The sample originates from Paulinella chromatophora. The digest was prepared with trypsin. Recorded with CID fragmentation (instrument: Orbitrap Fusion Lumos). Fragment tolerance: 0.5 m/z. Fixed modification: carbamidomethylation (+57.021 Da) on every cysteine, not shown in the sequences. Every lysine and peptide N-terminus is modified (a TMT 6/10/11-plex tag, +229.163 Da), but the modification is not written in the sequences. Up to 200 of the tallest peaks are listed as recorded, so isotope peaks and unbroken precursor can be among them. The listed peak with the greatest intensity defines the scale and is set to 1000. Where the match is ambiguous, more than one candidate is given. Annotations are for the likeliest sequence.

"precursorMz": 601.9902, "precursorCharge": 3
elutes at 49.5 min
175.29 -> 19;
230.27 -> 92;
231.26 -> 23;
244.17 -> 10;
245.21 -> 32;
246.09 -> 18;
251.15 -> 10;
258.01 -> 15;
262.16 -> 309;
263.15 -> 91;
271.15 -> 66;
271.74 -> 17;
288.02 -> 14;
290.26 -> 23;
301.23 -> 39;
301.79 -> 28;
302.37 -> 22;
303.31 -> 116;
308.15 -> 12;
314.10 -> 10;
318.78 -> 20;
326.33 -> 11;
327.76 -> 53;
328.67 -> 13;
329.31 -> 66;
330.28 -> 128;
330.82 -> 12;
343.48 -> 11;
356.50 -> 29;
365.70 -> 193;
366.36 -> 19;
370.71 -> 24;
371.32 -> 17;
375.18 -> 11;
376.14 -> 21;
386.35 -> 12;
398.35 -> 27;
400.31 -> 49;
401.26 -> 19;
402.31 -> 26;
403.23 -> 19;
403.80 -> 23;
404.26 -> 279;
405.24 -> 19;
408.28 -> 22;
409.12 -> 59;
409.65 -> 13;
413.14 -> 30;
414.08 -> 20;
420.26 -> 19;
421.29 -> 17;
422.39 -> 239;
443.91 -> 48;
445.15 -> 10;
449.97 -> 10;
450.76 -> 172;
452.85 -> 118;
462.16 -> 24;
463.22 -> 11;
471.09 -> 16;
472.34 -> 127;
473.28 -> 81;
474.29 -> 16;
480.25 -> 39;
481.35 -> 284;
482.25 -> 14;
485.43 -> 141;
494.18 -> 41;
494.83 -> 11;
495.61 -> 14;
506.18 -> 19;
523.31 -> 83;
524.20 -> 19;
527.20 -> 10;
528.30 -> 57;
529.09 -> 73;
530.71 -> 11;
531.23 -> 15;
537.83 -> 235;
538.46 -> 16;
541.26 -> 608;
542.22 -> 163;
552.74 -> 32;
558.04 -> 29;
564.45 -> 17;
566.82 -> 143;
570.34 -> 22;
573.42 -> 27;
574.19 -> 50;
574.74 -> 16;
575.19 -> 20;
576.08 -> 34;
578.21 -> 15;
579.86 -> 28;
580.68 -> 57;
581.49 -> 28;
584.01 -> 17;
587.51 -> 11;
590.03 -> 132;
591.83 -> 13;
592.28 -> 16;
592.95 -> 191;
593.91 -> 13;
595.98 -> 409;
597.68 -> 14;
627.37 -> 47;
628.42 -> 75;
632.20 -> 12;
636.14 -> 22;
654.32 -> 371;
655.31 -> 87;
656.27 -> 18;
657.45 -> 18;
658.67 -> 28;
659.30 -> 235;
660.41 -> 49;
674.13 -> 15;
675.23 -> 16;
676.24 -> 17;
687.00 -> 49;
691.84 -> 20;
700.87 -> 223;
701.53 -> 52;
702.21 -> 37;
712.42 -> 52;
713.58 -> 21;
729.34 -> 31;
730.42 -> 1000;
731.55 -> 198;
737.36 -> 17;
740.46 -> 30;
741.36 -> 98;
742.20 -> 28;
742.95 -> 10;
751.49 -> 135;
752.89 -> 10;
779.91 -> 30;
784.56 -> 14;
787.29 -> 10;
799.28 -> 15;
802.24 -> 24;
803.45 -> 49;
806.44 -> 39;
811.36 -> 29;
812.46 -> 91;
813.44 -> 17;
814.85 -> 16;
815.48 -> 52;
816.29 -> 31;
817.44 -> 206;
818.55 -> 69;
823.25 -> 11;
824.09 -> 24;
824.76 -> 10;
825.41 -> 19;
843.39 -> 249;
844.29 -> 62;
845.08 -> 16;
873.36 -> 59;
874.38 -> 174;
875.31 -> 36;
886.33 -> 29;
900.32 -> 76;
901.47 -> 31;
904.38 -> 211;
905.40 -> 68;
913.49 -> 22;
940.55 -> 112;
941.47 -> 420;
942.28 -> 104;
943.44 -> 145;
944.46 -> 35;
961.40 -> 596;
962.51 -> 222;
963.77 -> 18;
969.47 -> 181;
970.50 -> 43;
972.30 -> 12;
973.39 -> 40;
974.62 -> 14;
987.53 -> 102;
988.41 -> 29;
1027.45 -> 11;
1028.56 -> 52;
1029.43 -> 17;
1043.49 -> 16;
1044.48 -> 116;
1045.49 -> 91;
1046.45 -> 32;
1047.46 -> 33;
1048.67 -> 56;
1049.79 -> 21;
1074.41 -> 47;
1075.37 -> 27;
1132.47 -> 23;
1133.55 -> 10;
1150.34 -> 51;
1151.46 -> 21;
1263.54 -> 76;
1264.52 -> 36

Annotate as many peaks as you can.
- y4, 404.26
- y5, 541.26
- y6, 654.32
- y7, 817.44
- y8, 904.38
- y8^2+, 452.85
- y9, 961.40
- y9^2+, 481.35
- y10^2+, 537.83
- b5, 659.30
- b5^2+, 330.28
- b6, 730.42
- b6^2+, 365.70
- b7, 843.39
- b7^2+, 422.39
- b8^2+, 450.76
- b9, 987.53
- b11, 1263.54
- b12^2+, 700.87
- b13^2+, 751.49
- b14^2+, 779.91
- y5-H2O, 523.31
- y9-H2O, 943.44
- y9-H2O^2+, 472.34
- y12-H2O^2+, 592.95
- b9-H2O, 969.47
- b9-H2O^2+, 485.43
- b10-H2O^2+, 566.82
- precursor-H2O^3+, 595.98
- y4 isotope, 405.24
- y5-H2O isotope, 524.20
- y5 isotope, 542.22
- y6 isotope, 655.31
- b5 isotope, 660.41
- b6 isotope, 731.55
- y7 isotope, 818.55
- b7 isotope, 844.29
- y8 isotope, 905.40
- y9 isotope, 962.51
- b9-H2O isotope, 970.50
- b9 isotope, 988.41
- b11 isotope, 1264.52

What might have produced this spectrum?
#1 TAAEGAIGSYIHTGAR (prob. 99%)

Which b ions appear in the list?
b5, b6, b7, b8, b9, b11, b12, b13 and b14.

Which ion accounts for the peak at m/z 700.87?
m/z 700.87 is labelled b12^2+, which refers to the first 12 residues (TAAEGAIGSYIH), charge 2+.